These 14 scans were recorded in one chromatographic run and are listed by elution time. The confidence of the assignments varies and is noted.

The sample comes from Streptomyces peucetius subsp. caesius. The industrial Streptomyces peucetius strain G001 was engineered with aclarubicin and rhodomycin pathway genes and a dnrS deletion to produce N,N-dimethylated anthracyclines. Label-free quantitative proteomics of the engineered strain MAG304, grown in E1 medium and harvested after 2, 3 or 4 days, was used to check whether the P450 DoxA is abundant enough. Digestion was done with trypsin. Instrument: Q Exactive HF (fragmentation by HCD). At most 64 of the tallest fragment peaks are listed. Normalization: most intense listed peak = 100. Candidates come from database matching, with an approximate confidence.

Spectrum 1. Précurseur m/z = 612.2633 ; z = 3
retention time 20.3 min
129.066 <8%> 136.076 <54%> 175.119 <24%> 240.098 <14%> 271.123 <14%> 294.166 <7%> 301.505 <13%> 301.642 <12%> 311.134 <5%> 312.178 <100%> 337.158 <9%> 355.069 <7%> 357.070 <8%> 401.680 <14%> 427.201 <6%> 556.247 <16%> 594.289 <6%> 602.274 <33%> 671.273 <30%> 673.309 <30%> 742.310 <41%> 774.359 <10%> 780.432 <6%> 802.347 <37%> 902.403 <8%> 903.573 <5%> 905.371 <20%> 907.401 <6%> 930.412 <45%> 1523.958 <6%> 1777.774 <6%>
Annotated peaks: y1 +R 175.119; y2 +H 312.178; y3 +D 427.201; y4 +E 556.247; y5 +D 671.273; y6 +A 742.310; y7 +Y 905.371; b4 602.274; b4^2 301.642; b5 +A 673.309; b5^2 337.158; b6 +E 802.347; b6^2 401.680; b7 +Q 930.412; y2-H2O 294.166; a6 774.359; imm Y 136.076
Assignment: [+57.0215]-MRQEAEQYADEDHR - 0.55; else MRQE[+57.0215]AEQYADEDHR - 0.10; else another sequence or form - 0.35

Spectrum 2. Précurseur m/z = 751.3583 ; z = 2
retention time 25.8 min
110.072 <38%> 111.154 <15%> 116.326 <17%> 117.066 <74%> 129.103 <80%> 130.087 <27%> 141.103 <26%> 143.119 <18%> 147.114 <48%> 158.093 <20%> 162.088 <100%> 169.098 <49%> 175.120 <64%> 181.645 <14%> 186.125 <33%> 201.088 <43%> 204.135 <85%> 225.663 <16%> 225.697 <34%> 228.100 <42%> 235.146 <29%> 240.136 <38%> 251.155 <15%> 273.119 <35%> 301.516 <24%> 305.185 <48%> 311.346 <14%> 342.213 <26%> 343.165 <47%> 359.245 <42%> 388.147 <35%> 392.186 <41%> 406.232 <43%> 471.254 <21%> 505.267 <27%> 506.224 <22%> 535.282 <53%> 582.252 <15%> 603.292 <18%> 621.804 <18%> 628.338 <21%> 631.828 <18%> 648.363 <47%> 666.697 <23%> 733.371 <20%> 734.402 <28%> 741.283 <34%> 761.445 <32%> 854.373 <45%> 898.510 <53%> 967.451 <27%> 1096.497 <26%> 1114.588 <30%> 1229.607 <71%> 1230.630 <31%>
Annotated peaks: y1 +K 147.114; y2 +G 204.135; y3 +T 305.185; y4 +T 406.232; y5 +E 535.282; y6 +L 648.363; y7 +L 761.445; y8 +H 898.510; y10 +SE 1114.588; y11 +D 1229.607; b2 +[+43.0058]-TQ 273.119; b3 +D 388.147; b6 +SEH 741.283; b7 +L 854.373; b8 +L 967.451; b9 +E 1096.497; y1-H2O 129.103; y1-NH3 130.087; y2-H2O 186.125; y9-H2O^2 505.267; a1 117.066; imm H 110.072
Assignment: [+43.0058]-TQDSEHLLETTGK - 0.85; else another sequence or form - 0.15
Modifications: carbamylation on the N-terminus
Molecular formula: C61H100N18O26
Mass error: -2.4 ppm
Share of listed intensity explained: 51%
Species: Streptomyces peucetius

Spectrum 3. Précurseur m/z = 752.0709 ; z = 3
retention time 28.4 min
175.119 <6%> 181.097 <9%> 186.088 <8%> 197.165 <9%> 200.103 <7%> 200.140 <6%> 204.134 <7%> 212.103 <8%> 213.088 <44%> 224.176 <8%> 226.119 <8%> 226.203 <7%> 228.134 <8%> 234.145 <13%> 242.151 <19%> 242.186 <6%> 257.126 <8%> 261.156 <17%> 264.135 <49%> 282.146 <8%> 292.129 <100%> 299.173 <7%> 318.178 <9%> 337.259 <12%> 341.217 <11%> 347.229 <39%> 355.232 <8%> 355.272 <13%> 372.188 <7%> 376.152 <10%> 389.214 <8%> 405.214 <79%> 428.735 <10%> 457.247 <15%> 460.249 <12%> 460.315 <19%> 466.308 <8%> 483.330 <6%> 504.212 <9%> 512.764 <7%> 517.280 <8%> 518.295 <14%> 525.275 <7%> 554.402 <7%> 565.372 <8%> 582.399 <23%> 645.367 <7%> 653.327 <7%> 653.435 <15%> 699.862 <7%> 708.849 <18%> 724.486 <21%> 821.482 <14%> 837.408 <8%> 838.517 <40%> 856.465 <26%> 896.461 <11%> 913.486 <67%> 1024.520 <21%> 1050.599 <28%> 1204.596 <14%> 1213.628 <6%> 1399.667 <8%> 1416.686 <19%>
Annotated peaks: y2 +NK 261.156; y3 +Q 389.214; y4 +A 460.249; y5 +K[+57.0215] 645.367; y7 +PN 856.465; y7^2 428.735; y8 +G 913.486; y8^2 457.247; y10 +YQ 1204.596; y12 +PD 1416.686; y12^2 708.849; b2 +KL 242.186; b3 +I 355.272; b4 +Q 483.330; b5 +V 582.399; b6 +A 653.435; b8 +AN 838.517; b10 +PD 1050.599; y3-NH3 372.188; y8-NH3 896.461; y9-NH3 1024.520; y9-NH3^2 512.764; y12-NH3 1399.667; b2-H2O 224.176; b3-H2O 337.259; b4-NH3 466.308; b5-NH3 565.372; b8-NH3 821.482; a5 554.402; int AN 186.088; int AQ 200.103; int QV-CO 200.140; int NP 212.103; int PD 213.088; int QV 228.134; int IQ 242.151; int AAN 257.126; int YQ-CO 264.135; int YQ 292.129; int QVA 299.173; int IQV 341.217; int LIQ 355.232; int PDY 376.152; int PDYQ 504.212
Assignment: KLIQVAANPDYQGPNK[+57.0215]AQNK - 0.75; else another sequence or form - 0.25

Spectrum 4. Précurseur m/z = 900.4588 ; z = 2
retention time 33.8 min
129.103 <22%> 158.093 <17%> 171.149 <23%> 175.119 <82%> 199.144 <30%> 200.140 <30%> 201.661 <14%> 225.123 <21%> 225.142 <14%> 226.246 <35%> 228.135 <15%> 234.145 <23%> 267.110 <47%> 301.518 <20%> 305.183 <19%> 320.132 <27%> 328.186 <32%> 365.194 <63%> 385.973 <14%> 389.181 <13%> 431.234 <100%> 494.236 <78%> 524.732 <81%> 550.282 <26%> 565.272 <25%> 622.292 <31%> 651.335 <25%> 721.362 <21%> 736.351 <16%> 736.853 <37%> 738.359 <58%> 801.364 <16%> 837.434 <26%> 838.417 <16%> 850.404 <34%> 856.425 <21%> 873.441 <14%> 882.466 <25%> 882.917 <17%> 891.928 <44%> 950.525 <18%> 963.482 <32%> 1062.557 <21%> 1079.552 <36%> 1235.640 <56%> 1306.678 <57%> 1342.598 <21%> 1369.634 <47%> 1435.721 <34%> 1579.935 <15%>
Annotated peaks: y2 +SK 234.145; y3 +A 305.183; y6 +GST 550.282; y7 +T 651.335; y8 +S 738.359; y9 +V 837.434; y10 +L 950.525; y11 +E 1079.552; y13 +GV 1235.640; y14 +A 1306.678; y15 +E 1435.721; b2 +[+57.0215]-GL 228.135; b3 +H 365.194; b4 +E 494.236; b5 +A 565.272; b6 +G 622.292; b7 +V 721.362; b8 +E 850.404; b9 +L 963.482; b10 +V 1062.557; y1-H2O 129.103; a2 200.140; int HE 267.110
Assignment: [+57.0215]-GLHEAGVELVSTGSTASK - 0.65; else GLH[+57.0215]EAGVELVSTGSTASK - 0.05; else another sequence or form - 0.30

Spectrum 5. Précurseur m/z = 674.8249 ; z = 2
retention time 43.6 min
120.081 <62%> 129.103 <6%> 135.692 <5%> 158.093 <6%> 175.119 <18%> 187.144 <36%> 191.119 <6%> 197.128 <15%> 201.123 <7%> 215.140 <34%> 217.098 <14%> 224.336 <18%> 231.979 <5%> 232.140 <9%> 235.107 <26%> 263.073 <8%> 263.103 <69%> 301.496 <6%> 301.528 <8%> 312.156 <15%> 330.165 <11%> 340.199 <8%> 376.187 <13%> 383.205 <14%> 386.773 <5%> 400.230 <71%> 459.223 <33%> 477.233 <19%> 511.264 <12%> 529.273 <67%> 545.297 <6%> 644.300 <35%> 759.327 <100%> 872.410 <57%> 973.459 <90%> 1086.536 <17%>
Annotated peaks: y1 +R 175.119; y2 +G 232.140; y4 +PA 400.230; y5 +E 529.273; y6 +D 644.300; y7 +D 759.327; y8 +I 872.410; y9 +T 973.459; y10 +I 1086.536; b2 +FD 263.103; b3 +I 376.187; b4 +T 477.233; y1-NH3 158.093; y4-NH3 383.205; y5-H2O 511.264; b4-H2O 459.223; a2 235.107; int IT-CO 187.144; int IT-H2O 197.128; int IT 215.140; int DIT-H2O 312.156; int DIT 330.165; imm F 120.081
Assignment: FDITIDDEPAGR - 0.99
Modifications: none
Molecular formula: C58H89N15O22
Mass error: +3.4 ppm
Share of listed intensity explained: 89%
Peptide ends: one end was not made by the enzyme

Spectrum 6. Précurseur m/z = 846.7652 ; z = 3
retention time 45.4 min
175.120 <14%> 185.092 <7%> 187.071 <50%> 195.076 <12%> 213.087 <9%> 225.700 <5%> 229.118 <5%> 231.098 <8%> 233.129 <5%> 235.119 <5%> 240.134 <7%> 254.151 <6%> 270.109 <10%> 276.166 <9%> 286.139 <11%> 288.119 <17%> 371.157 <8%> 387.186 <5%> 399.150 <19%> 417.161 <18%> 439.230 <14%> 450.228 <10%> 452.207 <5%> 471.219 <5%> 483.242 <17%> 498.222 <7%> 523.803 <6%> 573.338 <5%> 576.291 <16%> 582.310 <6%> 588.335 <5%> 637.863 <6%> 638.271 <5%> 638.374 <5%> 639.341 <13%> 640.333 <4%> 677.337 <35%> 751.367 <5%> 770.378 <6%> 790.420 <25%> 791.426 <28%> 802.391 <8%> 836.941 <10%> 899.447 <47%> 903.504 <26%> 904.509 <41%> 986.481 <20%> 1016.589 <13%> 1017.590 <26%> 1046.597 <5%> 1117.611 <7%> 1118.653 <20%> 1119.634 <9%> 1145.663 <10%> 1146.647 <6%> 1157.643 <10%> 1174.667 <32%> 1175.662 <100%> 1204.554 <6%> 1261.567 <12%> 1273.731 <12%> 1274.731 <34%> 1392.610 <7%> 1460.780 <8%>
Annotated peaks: y1 +R 175.120; y5 483.242; y6 +V 582.310; y7 +G 639.341; y8 +Y 802.391; y9 +P 899.447; y9^2 450.228; y10 +S 986.481; y12 +SM 1204.554; y13 +G 1261.567; y14 +M 1392.610; b10 1046.597; b10^2 523.803; b11 +V 1145.663; b11^2 573.338; int LGSE 387.186
Assignment: ALKPHLLGSEVMGSMSPYGVGGGHR as its M+1 isotope - 0.90
Modifications: none
Molecular formula: C110H177N33O32S2
Share of listed intensity explained: 21%
Species: Streptomyces peucetius

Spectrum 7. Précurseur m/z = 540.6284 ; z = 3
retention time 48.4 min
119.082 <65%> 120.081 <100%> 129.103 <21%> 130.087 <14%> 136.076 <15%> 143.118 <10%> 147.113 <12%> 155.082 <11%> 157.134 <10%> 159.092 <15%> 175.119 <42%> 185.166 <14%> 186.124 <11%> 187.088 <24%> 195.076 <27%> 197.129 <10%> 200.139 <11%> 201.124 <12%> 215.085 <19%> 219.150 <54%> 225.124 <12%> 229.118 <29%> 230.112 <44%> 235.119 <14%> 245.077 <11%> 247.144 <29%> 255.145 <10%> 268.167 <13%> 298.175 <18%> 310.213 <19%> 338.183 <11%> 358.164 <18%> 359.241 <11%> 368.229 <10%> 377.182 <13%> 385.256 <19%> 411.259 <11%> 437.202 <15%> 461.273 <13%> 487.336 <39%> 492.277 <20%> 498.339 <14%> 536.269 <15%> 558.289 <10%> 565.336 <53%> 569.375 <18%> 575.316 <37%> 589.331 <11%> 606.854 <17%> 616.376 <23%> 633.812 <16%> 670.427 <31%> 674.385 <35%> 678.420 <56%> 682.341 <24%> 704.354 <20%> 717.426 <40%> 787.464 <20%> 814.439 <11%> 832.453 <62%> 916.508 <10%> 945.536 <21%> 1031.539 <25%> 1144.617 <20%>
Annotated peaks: y1 +K 147.113; y3 +K[+57.0215]E 461.273; y4 +N 575.316; y5 +V 674.385; y6 +L 787.464; y7 +E 916.508; y8 +D 1031.539; y9 +L 1144.617; b2 +TQ 230.112; b3 +F 377.182; b5 +VL 589.331; b6 +D 704.354; y1-H2O 129.103; y1-NH3 130.087; y4-NH3 558.289; imm F 120.081
Assignment: TQFVLDELVNK[+57.0215]EK - 0.65; else TQFVLDELVNKE[+57.0215]K - 0.10; else another sequence or form - 0.25

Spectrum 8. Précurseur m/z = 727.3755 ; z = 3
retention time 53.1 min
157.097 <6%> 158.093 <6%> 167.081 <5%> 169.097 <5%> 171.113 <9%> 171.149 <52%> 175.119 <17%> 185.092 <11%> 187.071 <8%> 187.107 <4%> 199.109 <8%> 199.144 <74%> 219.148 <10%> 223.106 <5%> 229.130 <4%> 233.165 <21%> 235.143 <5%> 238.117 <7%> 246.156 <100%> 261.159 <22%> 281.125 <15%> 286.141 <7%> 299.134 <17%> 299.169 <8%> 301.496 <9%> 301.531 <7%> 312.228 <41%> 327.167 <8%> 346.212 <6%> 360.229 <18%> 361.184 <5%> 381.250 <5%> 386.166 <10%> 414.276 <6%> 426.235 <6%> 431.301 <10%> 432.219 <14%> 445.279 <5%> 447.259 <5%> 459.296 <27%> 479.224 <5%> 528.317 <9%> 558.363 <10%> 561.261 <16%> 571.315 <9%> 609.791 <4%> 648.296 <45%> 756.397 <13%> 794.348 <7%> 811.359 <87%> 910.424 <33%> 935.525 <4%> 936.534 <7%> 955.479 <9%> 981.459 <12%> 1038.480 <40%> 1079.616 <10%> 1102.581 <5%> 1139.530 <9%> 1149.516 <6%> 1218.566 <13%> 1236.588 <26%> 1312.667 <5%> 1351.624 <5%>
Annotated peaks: y1 +R 175.119; y2 +A 246.156; y3 +D 361.184; y4 +A 432.219; y5 +E 561.261; y6 +S 648.296; y7 +Y 811.359; y8 +V 910.424; y9 +A 981.459; y10 +G 1038.480; y11 +T 1139.530; y12 +P 1236.588; b2 +VV 199.144; b3 +L 312.228; b4 +F 459.296; b5 +V 558.363; y1-NH3 158.093; y2-NH3 229.130; y12-H2O 1218.566; y12-H2O^2 609.791; a2 171.149; a4 431.301; int SP-CO 157.097; int SP-H2O 167.081; int VS-H2O 169.097; int AV 171.113; int SP 185.092; int AD 187.071; int VS 187.107; int PT 199.109; int LF-CO 233.165; int LF 261.159; int PSN-H2O 281.125; int PSN 299.134; int PTGA 327.167; int VLF 360.229; int SPSN 386.166; int PTGAV 426.235; int LFVS 447.259
Assignment: VVLFVSPSNPTGAVYSEADAR as its M+1 isotope - 0.99
Modifications: none
Molecular formula: C97H151N25O32
Share of listed intensity explained: 83%

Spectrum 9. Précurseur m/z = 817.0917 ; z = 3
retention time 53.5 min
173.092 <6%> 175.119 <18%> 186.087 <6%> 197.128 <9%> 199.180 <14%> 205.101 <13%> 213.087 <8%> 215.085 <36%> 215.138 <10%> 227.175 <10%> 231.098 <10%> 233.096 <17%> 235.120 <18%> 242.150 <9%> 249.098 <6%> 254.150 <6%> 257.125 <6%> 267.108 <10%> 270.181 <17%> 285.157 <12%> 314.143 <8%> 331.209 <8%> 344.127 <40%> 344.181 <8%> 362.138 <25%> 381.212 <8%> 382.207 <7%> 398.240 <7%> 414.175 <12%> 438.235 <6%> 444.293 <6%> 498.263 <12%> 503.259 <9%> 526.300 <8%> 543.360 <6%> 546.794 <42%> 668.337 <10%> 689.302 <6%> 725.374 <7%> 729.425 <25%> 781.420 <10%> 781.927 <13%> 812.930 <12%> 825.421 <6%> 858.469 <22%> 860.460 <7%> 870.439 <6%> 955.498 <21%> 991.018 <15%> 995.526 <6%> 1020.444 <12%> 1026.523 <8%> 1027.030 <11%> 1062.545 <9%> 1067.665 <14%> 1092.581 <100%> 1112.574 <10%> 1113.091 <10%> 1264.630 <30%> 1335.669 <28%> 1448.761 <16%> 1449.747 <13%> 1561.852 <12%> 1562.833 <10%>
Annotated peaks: y1 +R 175.119; y3 +GV 331.209; y4 +L 444.293; y5 +V 543.360; y7 +GE 729.425; y8 +E 858.469; y9 +H 995.526; y9^2 498.263; y10 +P 1092.581; y10^2 546.794; y12 +GD 1264.630; y13 +A 1335.669; y13^2 668.337; y14 +L 1448.761; y15^2 +L 781.420; b2 +MT 233.096; b3 +E 362.138; b2-H2O 215.085; b3-H2O 344.127; a2 205.101; int QG 186.087; int LL-CO 199.180; int DP 213.087; int LL 227.175; int TE 231.098; int PH 235.120; int LGA 242.150; int HE-H2O 249.098; int GAQ 257.125; int HE 267.108; int GVL 270.181; int QGV 285.157; int TEL 344.181; int QGVL 398.240; y15^2 isotope 781.927
Assignment: MTELGAQGVLLAGDPHEGEVLGVR as its M+1 isotope - 0.98
Modifications: none
Molecular formula: C105H174N30O35S
Share of listed intensity explained: 69%

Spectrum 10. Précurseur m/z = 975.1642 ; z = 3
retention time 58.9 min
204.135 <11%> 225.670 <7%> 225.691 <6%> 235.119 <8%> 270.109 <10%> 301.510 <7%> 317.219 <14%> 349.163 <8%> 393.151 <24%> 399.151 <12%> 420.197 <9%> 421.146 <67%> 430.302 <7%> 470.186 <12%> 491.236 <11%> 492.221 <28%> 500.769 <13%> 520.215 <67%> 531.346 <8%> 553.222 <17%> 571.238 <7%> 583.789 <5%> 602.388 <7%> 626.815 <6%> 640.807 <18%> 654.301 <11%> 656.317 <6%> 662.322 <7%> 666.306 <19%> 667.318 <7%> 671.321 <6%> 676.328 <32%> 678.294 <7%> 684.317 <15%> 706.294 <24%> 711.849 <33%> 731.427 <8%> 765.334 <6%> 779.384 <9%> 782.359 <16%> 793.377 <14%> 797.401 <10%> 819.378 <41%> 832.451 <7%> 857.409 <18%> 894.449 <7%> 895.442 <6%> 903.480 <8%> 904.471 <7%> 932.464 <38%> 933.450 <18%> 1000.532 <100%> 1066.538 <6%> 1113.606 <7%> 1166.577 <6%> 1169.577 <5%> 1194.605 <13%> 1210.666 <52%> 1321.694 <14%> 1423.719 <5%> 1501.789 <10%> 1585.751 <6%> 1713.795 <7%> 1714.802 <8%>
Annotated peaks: y2 +GK 204.135; y3 +L 317.219; y4 +I 430.302; y5 +T 531.346; y6 +A 602.388; y7 +E 731.427; y9 +GD 903.480; y10 +P 1000.532; y10^2 500.769; y11 +I 1113.606; y12 +P 1210.666; y14 +YQ 1501.789; b4 421.146; b5 +V 520.215; b6 +W 706.294; b7 +L 819.378; b8 +L 932.464; b10 +PH 1166.577; b10^2 583.789; b11^2 +N 640.807; b12^2 +A 676.328; b13^2 +A 711.849; b14 +Y 1585.751; b14^2 793.377; b15 +Q 1713.795; b15^2 857.409; y13-NH3 1321.694; b12-H2O^2 667.318; a4 393.151; a5 492.221; a6 678.294; a8 904.471; int PH 235.119; int PGD 270.109; int PHN 349.163; int PGDE 399.151; int PHNA 420.197; int PGDEA 470.186; int PHNAA 491.236; int PGDEAT 571.238; int PHNAAY 654.301; b15 isotope 1714.802
Assignment: EN[-17.0265]GHVWLLPHNAAYQPIPGDEATILGK - 0.65; else another sequence or form - 0.35

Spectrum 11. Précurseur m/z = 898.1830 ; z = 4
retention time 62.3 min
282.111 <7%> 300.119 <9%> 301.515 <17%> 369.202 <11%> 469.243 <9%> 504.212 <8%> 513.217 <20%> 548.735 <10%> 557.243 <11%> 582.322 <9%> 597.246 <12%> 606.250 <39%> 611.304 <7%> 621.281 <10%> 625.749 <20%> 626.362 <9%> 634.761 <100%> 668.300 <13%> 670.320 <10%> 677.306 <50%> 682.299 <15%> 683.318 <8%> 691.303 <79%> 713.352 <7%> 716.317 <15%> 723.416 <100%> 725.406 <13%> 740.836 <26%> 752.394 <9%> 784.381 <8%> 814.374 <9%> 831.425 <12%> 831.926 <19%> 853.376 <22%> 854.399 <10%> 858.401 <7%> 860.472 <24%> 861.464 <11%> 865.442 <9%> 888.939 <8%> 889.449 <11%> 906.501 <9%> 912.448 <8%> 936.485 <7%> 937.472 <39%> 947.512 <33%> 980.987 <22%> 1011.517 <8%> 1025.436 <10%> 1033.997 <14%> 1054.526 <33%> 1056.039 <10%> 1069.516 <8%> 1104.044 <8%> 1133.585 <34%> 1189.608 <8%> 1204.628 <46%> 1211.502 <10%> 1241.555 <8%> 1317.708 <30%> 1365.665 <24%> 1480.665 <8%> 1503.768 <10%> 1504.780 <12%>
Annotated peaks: y6 626.362; y7 +P 723.416; y8 +H 860.472; y9 +S 947.512; y10 +W 1133.585; y11 +A 1204.628; y12 +L 1317.708; y13 +W 1503.768; y13^2 752.394; y15^2 +SA 831.425; y16^2 +D 888.939; y17^2 +P 937.472; y18^2 +S 980.987; y19^2 +F 1054.526; y20^2 +V 1104.044; y26^3 912.448; b6 716.317; b7 +H 853.376; b9 +GD 1025.436; b9^2 513.217; b10^2 +A 548.735; b11 +D 1211.502; b11^2 606.250; b12^2 +G 634.761; b13^2 +L 691.303; b14 +V 1480.665; b14^2 740.836; b15^2 +F 814.374; b9-H2O^2 504.212; b11-H2O^2 597.246; b12-H2O^2 625.749; b13-H2O^2 682.299; int SPD-H2O 282.111; int SPD 300.119; int PDSAWL 670.320; y15^2 isotope 831.926; y13 isotope 1504.780
Assignment: EVDRSEHGDADGLVFSPDSAWLAWSHPGPSPLR as its M+2 isotope - 0.70; else EVDRSEHGDADGLVFSPDSAWIAWSHPGPSPLR as its M+2 isotope - 0.30

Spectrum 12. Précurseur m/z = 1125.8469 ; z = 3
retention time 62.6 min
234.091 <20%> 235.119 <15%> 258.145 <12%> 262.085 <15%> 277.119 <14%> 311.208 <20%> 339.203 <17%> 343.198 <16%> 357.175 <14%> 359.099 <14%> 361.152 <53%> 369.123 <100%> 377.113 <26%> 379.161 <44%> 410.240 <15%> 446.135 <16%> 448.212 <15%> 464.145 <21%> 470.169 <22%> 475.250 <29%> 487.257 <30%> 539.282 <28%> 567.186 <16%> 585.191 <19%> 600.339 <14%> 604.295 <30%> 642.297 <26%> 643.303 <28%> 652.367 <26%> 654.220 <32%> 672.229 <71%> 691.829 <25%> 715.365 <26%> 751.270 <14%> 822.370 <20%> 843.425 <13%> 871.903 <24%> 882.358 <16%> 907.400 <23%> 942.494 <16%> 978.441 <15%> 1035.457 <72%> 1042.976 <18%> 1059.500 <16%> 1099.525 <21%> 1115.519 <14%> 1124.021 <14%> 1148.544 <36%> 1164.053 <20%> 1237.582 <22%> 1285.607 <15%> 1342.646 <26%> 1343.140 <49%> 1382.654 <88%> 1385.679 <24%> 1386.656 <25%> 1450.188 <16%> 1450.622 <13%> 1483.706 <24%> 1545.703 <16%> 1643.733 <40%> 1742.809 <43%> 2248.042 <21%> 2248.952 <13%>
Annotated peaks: y4 475.250; y5 +E 604.295; y8 +STD 907.400; y9 +A 978.441; y10 +G 1035.457; y11 +L 1148.544; y12 +H 1285.607; y12^2 643.303; y13 +P 1382.654; y13^2 691.829; y14 +T 1483.706; y15 +C[+57.0215] 1643.733; y15^2 822.370; y16 +V 1742.809; y16^2 871.903; y19^2 +DQV 1042.976; y20^2 +L 1099.525; y21^2 +E 1164.053; y22^2 +F 1237.582; y24^2 +PL 1342.646; y2-H2O 258.145; b3-H2O 369.123; b4-H2O 470.169; b5-H2O 585.191; b6-H2O 672.229; b8-H2O 882.358; int C[+57.0215]T-CO 234.091; int PH 235.119; int C[+57.0215]T 262.085; int FE 277.119; int LDQ 357.175; int C[+57.0215]TD-H2O 359.099; int VC[+57.0215]T 361.152; int C[+57.0215]TD 377.113; int C[+57.0215]TDS 464.145; int PLFE 487.257; int PLFEL 600.339; int PLFELD 715.365; y24^2 isotope 1343.140
Assignment: EPC[+57.0215]TDSPLFELDQVVC[+57.0215]TPHLGASTDEAQEK as its M+2 isotope - 0.99
Modifications: carbamidomethylation on C3 and carbamidomethylation on C16
Molecular formula: C142H221N37O54S2
Share of listed intensity explained: 71%
Species: Streptomyces peucetius

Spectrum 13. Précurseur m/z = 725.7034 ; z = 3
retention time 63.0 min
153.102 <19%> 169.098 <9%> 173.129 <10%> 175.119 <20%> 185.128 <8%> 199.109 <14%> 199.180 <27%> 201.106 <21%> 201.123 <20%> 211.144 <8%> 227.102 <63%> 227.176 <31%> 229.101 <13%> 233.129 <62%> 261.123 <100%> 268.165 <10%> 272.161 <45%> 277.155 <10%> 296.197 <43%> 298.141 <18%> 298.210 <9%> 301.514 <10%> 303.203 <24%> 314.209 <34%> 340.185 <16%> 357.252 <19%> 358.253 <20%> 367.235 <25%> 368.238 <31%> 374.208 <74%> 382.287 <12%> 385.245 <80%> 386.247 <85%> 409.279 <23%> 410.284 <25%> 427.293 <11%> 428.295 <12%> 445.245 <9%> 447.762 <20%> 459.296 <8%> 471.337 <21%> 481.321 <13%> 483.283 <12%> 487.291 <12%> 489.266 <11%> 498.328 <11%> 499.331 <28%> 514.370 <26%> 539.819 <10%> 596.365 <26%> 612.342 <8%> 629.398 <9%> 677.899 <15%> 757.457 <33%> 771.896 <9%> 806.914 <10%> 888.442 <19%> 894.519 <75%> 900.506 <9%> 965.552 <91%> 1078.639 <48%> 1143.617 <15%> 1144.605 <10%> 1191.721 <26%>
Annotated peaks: y3 +GVK 303.203; y5 +AD 489.266; y9 900.506; y11 +GW 1143.617; y16^2 806.914; y17^2 +Y 888.442; b3 +LGP 268.165; y4-NH3^2 201.106; b2-H2O 153.102
Assignment: LGPMYAGGFHGWAQLVADGVK as its M+1 isotope - 0.80; else another sequence or form - 0.20

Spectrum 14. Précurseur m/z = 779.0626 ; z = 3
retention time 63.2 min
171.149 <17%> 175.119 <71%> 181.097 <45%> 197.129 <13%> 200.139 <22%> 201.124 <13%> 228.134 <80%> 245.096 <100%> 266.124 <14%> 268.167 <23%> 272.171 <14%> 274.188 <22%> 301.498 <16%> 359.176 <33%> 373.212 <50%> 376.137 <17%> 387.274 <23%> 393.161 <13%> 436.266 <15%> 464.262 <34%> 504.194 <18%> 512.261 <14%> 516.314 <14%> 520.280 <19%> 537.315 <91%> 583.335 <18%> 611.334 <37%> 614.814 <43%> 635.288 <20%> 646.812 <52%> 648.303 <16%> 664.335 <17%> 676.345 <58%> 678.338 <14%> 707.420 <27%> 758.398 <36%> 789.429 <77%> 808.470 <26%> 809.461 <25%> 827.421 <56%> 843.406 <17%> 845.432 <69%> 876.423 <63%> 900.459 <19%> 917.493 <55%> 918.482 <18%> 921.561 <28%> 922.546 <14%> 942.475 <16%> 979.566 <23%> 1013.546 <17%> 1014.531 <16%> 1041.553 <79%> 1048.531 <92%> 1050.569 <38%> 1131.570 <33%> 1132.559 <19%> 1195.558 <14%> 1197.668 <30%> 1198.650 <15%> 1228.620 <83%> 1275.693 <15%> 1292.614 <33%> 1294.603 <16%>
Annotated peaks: y1 +R 175.119; y2 +V 274.188; y3 +L 387.274; y4 +E 516.314; y5 +C[+57.0215] 676.345; y6 +L 789.429; y7 +Q 917.493; y8 +M 1048.531; y9 +M[+15.9949] 1195.558; y10 +P 1292.614; y10^2 646.812; b5 464.262; b6 +F 611.334; b7 +F 758.398; b8 +S 845.432; b10 +PV 1041.553; y7-NH3 900.459; y9-CH4SO 1131.570; y10-CH4SO 1228.620; y10-CH4SO^2 614.814; b8-H2O 827.421; a2 171.149; a5 436.266; a6 583.335; int PV 197.129; int VGA 228.134; int PM[+15.9949] 245.096; int GAH 266.124; int PM[+15.9949]M 376.137; int PM[+15.9949]MQ 504.194
Assignment: VVGAHFFSPVPM[+15.9949]MQLC[+57.0215]ELVR as its M+2 isotope - 0.95
Modifications: oxidation on M12 and carbamidomethylation on C16
Molecular formula: C105H165N27O27S3
Share of listed intensity explained: 60%
Species: Streptomyces peucetius